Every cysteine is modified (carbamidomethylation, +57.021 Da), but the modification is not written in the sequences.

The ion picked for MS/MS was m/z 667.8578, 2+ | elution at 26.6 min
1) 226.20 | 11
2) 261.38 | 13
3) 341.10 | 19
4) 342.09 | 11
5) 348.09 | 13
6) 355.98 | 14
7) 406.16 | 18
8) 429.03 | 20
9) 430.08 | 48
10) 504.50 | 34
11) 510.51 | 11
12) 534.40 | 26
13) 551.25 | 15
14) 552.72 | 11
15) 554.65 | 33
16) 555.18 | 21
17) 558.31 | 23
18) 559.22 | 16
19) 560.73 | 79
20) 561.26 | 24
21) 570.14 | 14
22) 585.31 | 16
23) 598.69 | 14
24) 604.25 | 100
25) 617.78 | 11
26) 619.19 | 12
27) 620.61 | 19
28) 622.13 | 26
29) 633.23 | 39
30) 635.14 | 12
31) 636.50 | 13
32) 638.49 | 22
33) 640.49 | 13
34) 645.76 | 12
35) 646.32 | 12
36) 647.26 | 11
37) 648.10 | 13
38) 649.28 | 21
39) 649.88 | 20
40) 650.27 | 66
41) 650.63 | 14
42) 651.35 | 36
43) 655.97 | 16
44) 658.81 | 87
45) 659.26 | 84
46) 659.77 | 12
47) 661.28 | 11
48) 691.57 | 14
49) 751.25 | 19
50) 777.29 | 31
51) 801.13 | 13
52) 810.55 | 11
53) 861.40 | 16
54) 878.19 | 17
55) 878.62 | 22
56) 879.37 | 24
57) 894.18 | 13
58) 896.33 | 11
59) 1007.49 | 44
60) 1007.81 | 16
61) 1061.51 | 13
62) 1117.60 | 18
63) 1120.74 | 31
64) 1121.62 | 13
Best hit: TLLEQTDKTSAK, probability 99%
Calculated mass: 1333.7089 Da | Precursor error: -5.9 ppm | Bond coverage: 8 of 11 | Source protein: ABC transporter domain-containing protein (AB1Y20_005507, A0AB34J6F6) | Precursor neutral mass: 1333.701 Da | Residues the ladder does not order: T1-L2, T9-S10, A11-K12
Annotation:
406.16: y4
504.50: y9++
534.40: y5
560.73: y10++
585.31: b5
649.28: y6
658.81: p-H2O++
878.62: y8
1007.49: y9
1117.60: b10
1120.74: y10
1121.62: y10 isotope

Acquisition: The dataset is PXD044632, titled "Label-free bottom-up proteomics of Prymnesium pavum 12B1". The analysed material came from Prymnesium parvum. The sample: strain: 12B1; material: lyophilized cell pellet; extract: tryptic peptides (urea/SDS lysate). Proteolytic enzyme: trypsin. Instrument: Orbitrap Fusion (fragmentation by CID). MS2 resolution: low (0.5 m/z tolerance).